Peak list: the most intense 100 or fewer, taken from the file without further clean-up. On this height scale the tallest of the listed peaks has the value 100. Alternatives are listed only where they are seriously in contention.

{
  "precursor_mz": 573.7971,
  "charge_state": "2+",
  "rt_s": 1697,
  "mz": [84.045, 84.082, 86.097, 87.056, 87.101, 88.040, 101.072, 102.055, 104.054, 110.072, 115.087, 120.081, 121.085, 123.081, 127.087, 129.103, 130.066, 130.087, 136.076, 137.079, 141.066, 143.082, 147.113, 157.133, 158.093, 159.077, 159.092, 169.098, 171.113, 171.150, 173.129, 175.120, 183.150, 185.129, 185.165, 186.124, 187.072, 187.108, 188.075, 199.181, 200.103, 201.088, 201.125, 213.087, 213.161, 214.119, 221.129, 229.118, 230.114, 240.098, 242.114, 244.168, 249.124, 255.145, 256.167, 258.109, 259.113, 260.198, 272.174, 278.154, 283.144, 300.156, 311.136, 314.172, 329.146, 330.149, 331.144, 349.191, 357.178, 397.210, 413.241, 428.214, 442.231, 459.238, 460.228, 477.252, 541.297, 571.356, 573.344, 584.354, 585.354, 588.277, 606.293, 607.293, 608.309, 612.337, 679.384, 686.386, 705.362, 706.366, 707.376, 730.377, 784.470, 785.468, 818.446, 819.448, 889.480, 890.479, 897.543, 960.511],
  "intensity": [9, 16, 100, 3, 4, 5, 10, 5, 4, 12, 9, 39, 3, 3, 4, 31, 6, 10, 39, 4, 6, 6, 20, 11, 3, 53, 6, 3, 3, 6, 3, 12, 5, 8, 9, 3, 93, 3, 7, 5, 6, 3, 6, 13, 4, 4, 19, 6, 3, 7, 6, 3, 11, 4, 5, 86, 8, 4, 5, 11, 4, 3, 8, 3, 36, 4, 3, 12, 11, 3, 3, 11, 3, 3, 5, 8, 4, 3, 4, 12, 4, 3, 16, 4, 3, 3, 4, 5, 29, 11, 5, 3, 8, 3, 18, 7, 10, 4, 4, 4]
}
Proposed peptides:
* DAAAIVEQAMK: secure
Modified residues: none
Monoisotopic mass: 1145.5751 Da
Precursor error: +4.0 ppm
Explained intensity: 72%
Bonds covered: 9 of 10
Precursor neutral mass: 1145.580 Da
Explained peaks: 84.045 = Imm-E-H2O | 84.082 = Imm-K-NH3 | 86.097 = Imm-L/I | 87.101 = Imm-L/I M+1 | 88.040 = a1 | 101.072 = Imm-Q | 102.055 = Imm-E | 104.054 = Imm-M | 115.087 = internal-AA-CO | 129.103 = y1-H2O | 130.087 = y1-NH3 | 143.082 = internal-AA | 147.113 = y1 | 157.133 = internal-AI-CO | 159.077 = a2 | 185.129 = internal-AI | 185.165 = internal-IV-CO | 187.072 = b2 | 188.075 = b2 M+1 | 200.103 = internal-QA | 201.125 = internal-VE-CO | 213.161 = internal-IV | 214.119 = internal-AAA | 229.118 = internal-VE | 230.114 = a3 | 240.098 = b3-H2O | 256.167 = internal-AAI | 258.109 = b3 | 259.113 = b3 M+1 | 278.154 = y2 | 311.136 = b4-H2O | 329.146 = b4 | 330.149 = b4 M+1 | 331.144 = internal-QAM | 349.191 = y3 | 357.178 = internal-VEQ | 413.241 = internal-AIVE | 428.214 = internal-VEQA | 442.231 = b5 | 459.238 = y4-H2O | 460.228 = y4-NH3 | 477.252 = y4 | 541.297 = b6 | 588.277 = y5-H2O | 606.293 = y5 | 607.293 = y5 M+1 | 705.362 = y6 | 706.366 = y6 M+1 | 707.376 = y6 M+2 | 818.446 = y7 | 819.448 = y7 M+1 | 889.480 = y8 | 890.479 = y8 M+1 | 960.511 = y9

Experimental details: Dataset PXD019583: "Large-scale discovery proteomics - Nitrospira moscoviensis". The sample was sourced from Nitrospira moscoviensis. Experimental condition: strain: M-1; genome: NZ_CP011801.1; material: cells; medium: NOB mineral salts medium with nitrite; setting: membrane bioreactor, steady state; extract: membrane protein fraction (DDM solubilised). Digest: trypsin. Analysis was carried out on Q Exactive.